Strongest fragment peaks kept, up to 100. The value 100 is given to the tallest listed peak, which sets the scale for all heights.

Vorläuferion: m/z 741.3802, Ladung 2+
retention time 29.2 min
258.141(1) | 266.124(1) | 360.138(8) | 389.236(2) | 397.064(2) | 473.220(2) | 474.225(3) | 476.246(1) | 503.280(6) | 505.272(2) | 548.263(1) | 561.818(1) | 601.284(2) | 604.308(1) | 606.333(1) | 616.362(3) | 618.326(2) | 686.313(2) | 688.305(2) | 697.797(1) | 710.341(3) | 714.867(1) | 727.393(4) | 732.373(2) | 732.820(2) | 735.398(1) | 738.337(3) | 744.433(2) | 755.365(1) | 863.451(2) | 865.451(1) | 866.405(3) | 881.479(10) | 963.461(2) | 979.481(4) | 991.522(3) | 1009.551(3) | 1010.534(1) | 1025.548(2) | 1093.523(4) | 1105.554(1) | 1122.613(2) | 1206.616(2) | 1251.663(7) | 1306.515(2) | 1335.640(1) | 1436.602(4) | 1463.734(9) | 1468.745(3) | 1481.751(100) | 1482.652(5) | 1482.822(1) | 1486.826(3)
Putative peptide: TEELQHQLNLEK, very strong
PTMs: none | Calculated mass: 1480.7522 Da | Precursor mass error: -4.3 ppm | Matched intensity: 75% | Bond coverage: 10 of 11 | Protein: Wee1-like protein kinase (WEE2, A0AAA9TMY2) | Precursor neutral mass: 1480.746 Da | Order not shown by the fragments: T1-E2
Peaks accounted for: {"389.236": "y3", "503.280": "y4", "616.362": "y5", "744.433": "y6", "881.479": "y7", "1009.551": "y8", "505.272": "y8++", "1122.613": "y9", "561.818": "y9++", "1251.663": "y10", "360.138": "b3", "473.220": "b4", "601.284": "b5", "738.337": "b6", "866.405": "b7", "979.481": "b8", "1093.523": "b9", "1206.616": "b10", "1335.640": "b11", "258.141": "y2-H2O", "727.393": "y6-NH3", "991.522": "y8-H2O", "710.341": "a6", "732.373": "precursor-H2O++", "1481.751": "precursor"}

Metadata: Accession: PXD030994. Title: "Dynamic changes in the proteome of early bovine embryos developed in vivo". Taxon: Bos taurus. Sample conditions: strain: Holstein (donor dams); material: pooled embryos; setting: developed in vivo; time: 8-12 cell stage. Cleavage enzyme: trypsin. Mass spectrometer: timsTOF Pro.